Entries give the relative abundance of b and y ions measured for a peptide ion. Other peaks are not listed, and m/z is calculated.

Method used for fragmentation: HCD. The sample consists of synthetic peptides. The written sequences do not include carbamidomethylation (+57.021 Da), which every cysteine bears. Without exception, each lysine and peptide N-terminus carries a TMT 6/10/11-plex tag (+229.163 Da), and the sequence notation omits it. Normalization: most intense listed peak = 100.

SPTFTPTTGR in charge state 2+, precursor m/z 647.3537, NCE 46
175.12 <100> y1
232.14 <20> y2
317.20 <92> b1
333.19 <18> y3
515.30 <57> b3
531.29 <44> y5
632.34 <10> y6
662.37 <45> b4
763.42 <16> b5
779.40 <13> y7
977.51 <18> y9

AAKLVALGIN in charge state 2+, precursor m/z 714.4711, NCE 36
133.06 <2> y1
301.21 <5> b1
372.24 <2> b2
416.25 <2> y4
471.33 <54> b5(2+)
506.85 <79> b6(2+)
563.39 <46> b7(2+)
591.90 <100> b8(2+)
648.44 <19> b9(2+)
699.44 <2> y7
729.50 <8> b3
842.59 <9> b4
941.65 <11> b5
1012.69 <11> b6
1056.70 <1> y8
1125.78 <4> b7
1127.73 <2> y9
1182.80 <7> b8

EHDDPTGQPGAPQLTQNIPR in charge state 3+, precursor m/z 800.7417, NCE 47
175.12 <18> y1
248.64 <22> b2(2+)
272.17 <37> y2
306.15 <26> b3(2+)
359.21 <51> b1
363.67 <100> b4(2+)
385.26 <6> y3
412.19 <6> b5(2+)
462.72 <1> b6(2+)
491.23 <2> b7(2+)
496.27 <17> b2
499.30 <6> y4
611.30 <30> b3
627.36 <5> y5
726.33 <68> b4
841.49 <9> y7
969.55 <4> y8
981.45 <2> b7
1066.60 <10> y9
1109.51 <1> b8
1194.66 <2> y11
1291.71 <3> y12

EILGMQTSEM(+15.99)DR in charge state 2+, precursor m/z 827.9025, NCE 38
175.12 <84> y1
290.15 <14> y2
359.21 <100> b1
437.18 <4> y3
472.30 <62> b2
585.38 <40> b3
642.40 <47> b4
773.44 <32> b5
901.50 <21> b6
1002.55 <9> b7
1089.58 <6> b8
1183.51 <4> y10
1218.62 <8> b9